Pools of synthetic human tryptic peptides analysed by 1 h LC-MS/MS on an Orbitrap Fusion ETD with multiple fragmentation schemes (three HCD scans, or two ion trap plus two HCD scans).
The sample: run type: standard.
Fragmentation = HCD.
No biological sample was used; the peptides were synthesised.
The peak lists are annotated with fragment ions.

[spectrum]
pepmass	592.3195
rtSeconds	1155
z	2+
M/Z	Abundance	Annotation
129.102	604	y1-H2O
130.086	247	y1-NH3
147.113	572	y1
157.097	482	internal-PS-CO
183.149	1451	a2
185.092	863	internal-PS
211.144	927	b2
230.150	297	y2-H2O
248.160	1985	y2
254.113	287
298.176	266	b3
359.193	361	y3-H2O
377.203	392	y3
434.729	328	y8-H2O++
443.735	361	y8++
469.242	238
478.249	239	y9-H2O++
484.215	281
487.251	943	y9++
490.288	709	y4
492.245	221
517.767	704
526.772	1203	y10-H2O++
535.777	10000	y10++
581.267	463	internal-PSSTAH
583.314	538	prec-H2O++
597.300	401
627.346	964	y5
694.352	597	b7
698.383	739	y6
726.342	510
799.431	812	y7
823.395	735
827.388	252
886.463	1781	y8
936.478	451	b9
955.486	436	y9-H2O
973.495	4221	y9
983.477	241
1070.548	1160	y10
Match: LPSSTAHLETK
Confidence in the match: 0.99
Formula: C51H86N14O18 | Theoretical neutral mass: 1182.6245 Da | Intensity explained: 90% | Backbone bonds with an ion: 10 of 10 | Observed mass: 1182.624 Da